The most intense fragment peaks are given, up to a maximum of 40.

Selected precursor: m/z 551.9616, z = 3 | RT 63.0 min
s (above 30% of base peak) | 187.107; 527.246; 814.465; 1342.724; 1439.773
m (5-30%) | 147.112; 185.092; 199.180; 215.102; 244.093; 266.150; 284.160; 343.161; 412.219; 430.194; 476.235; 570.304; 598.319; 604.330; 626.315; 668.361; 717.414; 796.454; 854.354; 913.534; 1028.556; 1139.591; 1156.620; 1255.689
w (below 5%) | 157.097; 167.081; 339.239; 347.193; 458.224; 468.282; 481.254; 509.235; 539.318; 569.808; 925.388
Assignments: y1 +K at 147.112; y3 +AE at 347.193; y4 +E at 476.235; y5 +K at 604.330; y6 +L at 717.414; y7 +P at 814.465; y8 +V at 913.534; y9 +D at 1028.556; y10 +Q at 1156.620; y11 +V at 1255.689; y12 +S at 1342.724; y13 +P at 1439.773; b2 +DV at 215.102; b6 at 626.315; y4-H2O at 458.224; y7-H2O at 796.454; y10-NH3 at 1139.591; y10-H2O++ at 569.808; y10-NH3++ at 570.304; a2 at 187.107; a3 at 284.160; a6 at 598.319; internal PS-CO at 157.097; internal PS-H2O at 167.081; internal PS at 185.092; internal QD at 244.093; internal PLK at 339.239; internal VQD at 343.161; internal PSVQ at 412.219; internal SVQD at 430.194; internal PLKE at 468.282; internal PSVQD at 527.246; internal PLKEA at 539.318; internal PLKEAE at 668.361
Interpretation: DVPSVQDVPLKEAEK
How sure: 0.99
Chemical formula: C72H120N18O26 | Theoretical neutral mass: 1652.8621 Da | Bonds covered: 12 of 14 | Protein match: NADH dehydrogenase [ubiquinone] iron-sulfur protein 3, mitochondrial (g.18776, A0A1B6ERE2) | Residues: 251-265 | Order not fixed by the main ion series: D1-V2, A13-E14

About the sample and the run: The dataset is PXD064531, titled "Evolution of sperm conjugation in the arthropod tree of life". Conditions of this sample: organism: Cuerna striata; material: spermatostyles (pooled from several males); extract: SDS-PAGE gel slice, in-gel tryptic digest; fraction: gel slice 4. Proteolysis: trypsin. MS used: Orbitrap Fusion Lumos.